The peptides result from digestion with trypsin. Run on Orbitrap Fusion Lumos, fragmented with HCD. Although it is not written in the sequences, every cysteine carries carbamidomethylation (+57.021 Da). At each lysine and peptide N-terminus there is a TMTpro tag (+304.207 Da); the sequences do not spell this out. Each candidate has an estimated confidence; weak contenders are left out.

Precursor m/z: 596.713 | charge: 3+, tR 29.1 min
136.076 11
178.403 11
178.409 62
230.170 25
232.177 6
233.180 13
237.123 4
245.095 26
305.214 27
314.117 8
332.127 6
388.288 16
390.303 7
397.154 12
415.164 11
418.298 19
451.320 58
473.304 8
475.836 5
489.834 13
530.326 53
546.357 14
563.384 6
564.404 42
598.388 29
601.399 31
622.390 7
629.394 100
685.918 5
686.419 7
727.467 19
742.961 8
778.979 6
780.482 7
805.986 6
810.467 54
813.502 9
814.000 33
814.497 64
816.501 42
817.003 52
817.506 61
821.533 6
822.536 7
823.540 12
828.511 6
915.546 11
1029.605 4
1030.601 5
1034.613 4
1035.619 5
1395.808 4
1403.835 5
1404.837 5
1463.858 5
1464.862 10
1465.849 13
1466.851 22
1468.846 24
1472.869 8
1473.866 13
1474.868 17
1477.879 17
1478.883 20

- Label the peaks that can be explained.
  451.320 → y1
598.388 → y2
810.467 → y4
685.918 → y6++
418.298 → b1
546.357 → b2
489.834 → b3++
390.303 → a1
305.214 → cleaved tag
686.419 → y6++ isotope

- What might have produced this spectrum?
  LQKPDFK, 99%

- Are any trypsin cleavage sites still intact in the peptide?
  The peptide contains none.

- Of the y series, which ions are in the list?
  y1, y2, y4 and y6.